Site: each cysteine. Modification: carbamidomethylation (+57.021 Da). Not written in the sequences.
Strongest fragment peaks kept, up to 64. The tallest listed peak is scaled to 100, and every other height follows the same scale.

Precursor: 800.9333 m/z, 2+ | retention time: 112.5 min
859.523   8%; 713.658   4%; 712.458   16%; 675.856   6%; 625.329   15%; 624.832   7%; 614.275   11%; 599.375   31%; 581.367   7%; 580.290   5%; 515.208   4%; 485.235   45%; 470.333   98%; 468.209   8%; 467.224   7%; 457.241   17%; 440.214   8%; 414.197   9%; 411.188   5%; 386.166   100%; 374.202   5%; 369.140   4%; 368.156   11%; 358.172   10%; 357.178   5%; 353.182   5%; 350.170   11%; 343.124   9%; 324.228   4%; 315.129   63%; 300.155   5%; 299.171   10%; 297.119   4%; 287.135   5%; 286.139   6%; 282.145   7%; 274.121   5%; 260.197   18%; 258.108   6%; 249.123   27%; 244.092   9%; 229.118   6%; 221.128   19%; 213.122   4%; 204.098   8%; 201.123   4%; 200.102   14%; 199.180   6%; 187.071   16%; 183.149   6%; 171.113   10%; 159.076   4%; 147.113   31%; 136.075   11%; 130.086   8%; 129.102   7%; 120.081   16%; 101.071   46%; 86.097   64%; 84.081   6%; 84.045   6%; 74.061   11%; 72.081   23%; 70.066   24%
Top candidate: ADQAVEQFIEPILK (firm)
Mods: none | Molecular formula: C73H117N17O23 | Calculated monoisotopic mass: 1599.8508 Da | Mass error: +0.8 ppm | Matched intensity: 81% | Bonds covered: 11 of 13 | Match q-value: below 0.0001 | From protein: Phosphoglycerate mutase (CNAG_07547, J9VHZ8) | Taxon: Cryptococcus neoformans
Matched peaks: [(70.066, "P immonium"), (72.081, "V immonium"), (84.045, "E-H2O immonium"), (84.081, "K-NH3 immonium"), (86.097, "L/I immonium"), (101.071, "Q immonium"), (120.081, "F immonium"), (129.102, "y1-H2O"), (130.086, "y1-NH3"), (147.113, "y1"), (159.076, "a2"), (171.113, "AV internal"), (187.071, "b2"), (200.102, "QA internal"), (201.123, "VE-CO internal"), (229.118, "VE internal"), (244.092, "DQ internal"), (258.108, "EQ internal"), (260.197, "y2"), (282.145, "AVE-H2O internal"), (287.135, "a3"), (297.119, "b3-H2O"), (299.171, "QAV internal"), (300.155, "AVE internal"), (315.129, "b3"), (324.228, "PIL internal"), (357.178, "VEQ internal"), (358.172, "a4"), (368.156, "b4-H2O"), (369.140, "b4-NH3"), (386.166, "b4"), (414.197, "DQAV internal"), (457.241, "a5"), (467.224, "b5-H2O"), (468.209, "b5-NH3"), (470.333, "y4"), (485.235, "b5"), (581.367, "y5-H2O"), (599.375, "y5"), (614.275, "b6"), (712.458, "y6"), (859.523, "y7")]

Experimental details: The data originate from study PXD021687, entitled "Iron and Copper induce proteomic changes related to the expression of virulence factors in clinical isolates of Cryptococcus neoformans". The biological material was derived from Cryptococcus neoformans VNI. Conditions of this sample: strain: clinical isolate 2807 (VNI); material: cytoplasmic protein extract of yeast cells; medium: minimal medium. Proteins were cut into peptides with trypsin. Which instrument? Q Exactive HF.